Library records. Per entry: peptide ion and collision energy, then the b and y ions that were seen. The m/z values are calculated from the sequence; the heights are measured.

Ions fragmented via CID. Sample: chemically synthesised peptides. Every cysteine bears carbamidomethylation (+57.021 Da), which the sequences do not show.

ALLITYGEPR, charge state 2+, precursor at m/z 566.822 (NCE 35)
[175.12,1.0](y1) [185.13,9.0](b2) [272.17,33.0](y2) [298.21,39.0](b3)
[401.21,20.0](y3) [411.30,33.0](b4) [418.22,2.0](y7^2) [458.24,58.0](y4)
[474.76,45.0](y8^2) [512.34,26.0](b5) [531.30,2.0](y9^2) [621.30,47.0](y5)
[675.41,29.0](b6) [722.35,100.0](y6) [732.43,15.0](b7) [835.43,44.0](y7)
[861.47,27.0](b8) [948.51,21.0](y8)

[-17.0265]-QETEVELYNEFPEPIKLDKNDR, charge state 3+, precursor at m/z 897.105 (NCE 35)
[324.16,3.0](y5^2) [342.13,6.0](b3) [404.19,1.0](y3) [444.75,2.0](y7^2)
[471.17,16.0](b4) [532.28,8.0](y4) [549.82,7.0](y9^2) [570.24,14.0](b5)
[614.34,2.0](y10^2) [647.31,3.0](y5) [662.86,15.0](y11^2) [699.28,19.0](b6)
[736.40,26.0](y12^2) [760.39,4.0](y6) [800.92,12.0](y13^2) [812.37,8.0](b7)
[857.94,54.0](y14^2) [888.49,4.0](y7) [939.47,85.0](y15^2) [975.43,3.0](b8)
[996.02,69.0](y16^2) [1060.54,100.0](y17^2) [1098.63,3.0](y9) [1110.07,37.0](y18^2)
[1174.59,4.0](y19^2) [1218.52,6.0](b10) [1225.12,1.0](y20^2) [1258.10,6.0](b21^2)
[1324.72,3.0](y11)

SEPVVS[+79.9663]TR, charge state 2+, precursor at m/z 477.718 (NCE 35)
[217.08,14.0](b2) [276.17,1.0](y2) [321.15,12.0](y5^2) [369.68,100.0](y6^2)
[413.20,2.0](b4) [443.16,4.0](y3) [512.27,3.0](b5) [542.23,3.0](y4)
[641.30,1.0](y5) [738.35,33.0](y6)

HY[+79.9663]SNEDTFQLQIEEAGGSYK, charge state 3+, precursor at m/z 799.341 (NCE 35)
[291.65,2.0](y6^2) [310.18,7.0](y2) [356.17,2.0](y7^2) [381.10,2.0](b2)
[397.21,11.0](y3) [413.62,4.0](b6^2) [420.69,3.0](y8^2) [454.23,17.0](y4)
[464.15,3.0](b7^2) [468.13,4.0](b3) [477.23,2.0](y9^2) [511.25,26.0](y5)
[537.68,5.0](b8^2) [541.26,11.0](y10^2) [582.29,18.0](y6) [597.80,13.0](y11^2)
[601.71,13.0](b9^2) [658.25,28.0](b10^2) [661.83,14.0](y12^2) [711.33,34.0](y7)
[722.28,21.0](b11^2) [735.37,32.0](y13^2) [778.82,100.0](b12^2) [785.89,2.0](y14^2)
[826.24,8.0](b6) [840.37,45.0](y8) [843.40,15.0](y15^2) [907.93,40.0](y16^2)
[927.29,10.0](b7) [943.39,44.0](b15^2) [953.46,27.0](y9) [964.95,3.0](y17^2)
[971.90,30.0](b16^2) [1000.41,15.0](b17^2) [1008.46,10.0](y18^2) [1043.92,20.0](b18^2)
[1074.36,18.0](b8) [1081.52,22.0](y10) [1125.45,18.0](b19^2) [1194.60,15.0](y11)
[1202.42,12.0](b9) [1315.50,11.0](b10) [1322.66,8.0](y12) [1443.56,3.0](b11)
[1556.64,4.0](b12)

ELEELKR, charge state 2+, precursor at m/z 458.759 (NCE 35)
[175.12,21.0](y1) [243.13,12.0](b2) [273.17,6.0](y4^2) [303.21,21.0](y2)
[337.70,19.0](y5^2) [371.70,3.0](b6^2) [372.18,6.0](b3) [394.24,46.0](y6^2)
[416.30,35.0](y3) [501.22,3.0](b4) [545.34,38.0](y4) [614.30,5.0](b5)
[674.38,100.0](y5) [742.40,4.0](b6)

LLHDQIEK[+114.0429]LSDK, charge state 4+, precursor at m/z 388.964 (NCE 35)
[147.11,3.0](y1) [175.09,2.0](y3^2) [227.18,2.0](b2) [240.13,5.0](b4^2)
[262.14,2.0](y2) [304.16,2.0](b5^2) [316.18,1.0](y7^3) [349.17,14.0](y3)
[352.70,8.0](y5^2) [358.86,4.0](y8^3) [360.71,22.0](b6^2) [364.23,7.0](b3)
[402.23,4.0](b9^3) [417.22,3.0](y6^2) [425.23,3.0](b7^2) [431.24,1.0](b10^3)
[442.89,9.0](y10^3) [462.26,10.0](y4) [469.58,4.0](b11^3) [473.76,8.0](y7^2)
[479.26,2.0](b4) [480.59,100.0](y11^3) [537.79,2.0](y8^2) [546.30,3.0](b8^2)
[602.84,1.0](b9^2) [607.32,8.0](b5) [663.84,1.0](y10^2)

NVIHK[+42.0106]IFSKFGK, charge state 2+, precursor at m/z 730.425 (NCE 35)
[214.12,4.0](b2) [327.20,11.0](b3) [351.20,25.0](y3) [357.20,3.0](y6^2)
[374.23,2.0](b6^2) [413.74,4.0](y7^2) [447.76,5.0](b7^2) [464.26,16.0](b4)
[479.30,11.0](y4) [498.80,3.0](y8^2) [555.33,6.0](b9^2) [566.33,22.0](y5)
[567.33,69.0](y9^2) [623.87,100.0](y10^2) [628.86,28.0](b10^2) [634.37,36.0](b5)
[657.37,31.0](b11^2) [673.40,18.0](y11^2) [713.40,71.0](y6) [747.45,39.0](b6)
[826.48,49.0](y7) [894.52,43.0](b7) [981.55,20.0](b8) [996.59,66.0](y8)
[1109.65,32.0](b9) [1133.65,61.0](y9) [1246.73,29.0](y10) [1256.71,12.0](b10)
[1313.74,16.0](b11)

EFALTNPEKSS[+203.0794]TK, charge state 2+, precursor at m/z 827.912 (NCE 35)
[248.16,5.0](y2) [277.12,14.0](b2) [348.16,43.0](b3) [461.24,8.0](b4)
[538.27,19.0](y3) [559.28,2.0](b10^2) [562.29,21.0](b5) [597.80,34.0](y9^2)
[625.30,88.0](y4) [654.34,17.0](y10^2) [676.33,53.0](b6) [689.86,74.0](y11^2)
[704.34,38.0](b11^2) [753.40,95.0](y5) [763.39,43.0](y12^2) [773.38,18.0](b7)
[882.44,2.0](y6) [902.43,45.0](b8) [979.49,100.0](y7) [1030.52,21.0](b9)
[1093.54,83.0](y8) [1117.55,28.0](b10) [1194.58,39.0](y9) [1307.67,16.0](y10)
[1378.71,15.0](y11) [1407.66,17.0](b11) [1508.71,9.0](b12)

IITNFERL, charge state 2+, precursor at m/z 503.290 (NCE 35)
[227.18,26.0](b2) [288.20,5.0](y2) [328.22,6.0](b3) [390.21,8.0](y6^2)
[417.25,11.0](y3) [437.74,56.0](b7^2) [442.27,2.0](b4) [446.75,6.0](y7^2)
[564.31,7.0](y4) [589.33,5.0](b5) [678.36,11.0](y5) [718.38,3.0](b6)
[779.40,100.0](y6) [874.48,10.0](b7) [892.49,3.0](y7)

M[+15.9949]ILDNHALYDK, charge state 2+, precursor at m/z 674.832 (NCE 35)
[261.13,27.0](b2) [262.14,23.0](y2) [370.67,3.0](b6^2) [373.70,3.0](y6^2)
[374.21,36.0](b3) [406.19,2.0](b7^2) [425.20,57.0](y3) [430.72,6.0](y7^2)
[462.73,3.0](b8^2) [488.23,5.0](y8^2) [489.24,22.0](b4) [538.29,30.0](y4)
[544.27,2.0](b9^2) [544.77,57.0](y9^2) [601.78,15.0](b10^2) [603.28,14.0](b5)
[609.32,38.0](y5) [740.34,14.0](b6) [746.38,21.0](y6) [811.38,20.0](b7)
[860.43,58.0](y7) [924.46,40.0](b8) [975.45,85.0](y8) [1087.52,24.0](b9)
[1088.54,100.0](y9) [1201.62,4.0](y10) [1202.55,32.0](b10)

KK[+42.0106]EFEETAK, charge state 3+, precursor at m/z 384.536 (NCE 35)
[147.11,14.0](y1) [214.63,3.0](b3^2) [218.15,11.0](y2) [224.62,2.0](y4^2)
[288.16,10.0](b4^2) [289.15,2.0](y5^2) [299.21,7.0](b2) [319.20,40.0](y3)
[352.68,76.0](b5^2) [362.68,19.0](y6^2) [417.21,25.0](b6^2) [427.20,1.0](y7^2)
[428.25,10.0](b3) [448.24,100.0](y4) [467.73,10.0](b7^2) [503.25,7.0](b8^2)
[512.25,11.0](y8^2) [575.32,12.0](b4) [577.28,26.0](y5) [704.36,8.0](b5)
[724.35,2.0](y6) [833.40,2.0](b6)

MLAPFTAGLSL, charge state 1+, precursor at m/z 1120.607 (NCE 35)
[460.28,1.0](y5) [560.29,3.0](b5) [561.32,8.0](y6) [661.34,9.0](b6)
[732.37,19.0](b7) [789.40,18.0](b8) [805.45,100.0](y8) [876.48,34.0](y9)
[902.48,97.0](b9) [989.57,49.0](y10)

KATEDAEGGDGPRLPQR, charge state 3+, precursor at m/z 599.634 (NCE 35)
[200.14,1.0](b2) [400.23,3.0](y3) [412.25,100.0](y7^2) [513.31,2.0](y4)
[526.78,16.0](y10^2) [545.26,4.0](b5) [591.30,8.0](y11^2) [626.82,21.0](y12^2)
[684.34,16.0](y13^2) [699.34,1.0](b14^2) [745.34,3.0](b7) [748.86,11.0](y14^2)
[799.38,47.0](y15^2) [811.89,3.0](b16^2) [823.49,5.0](y7) [834.90,57.0](y16^2)
[974.41,19.0](b10)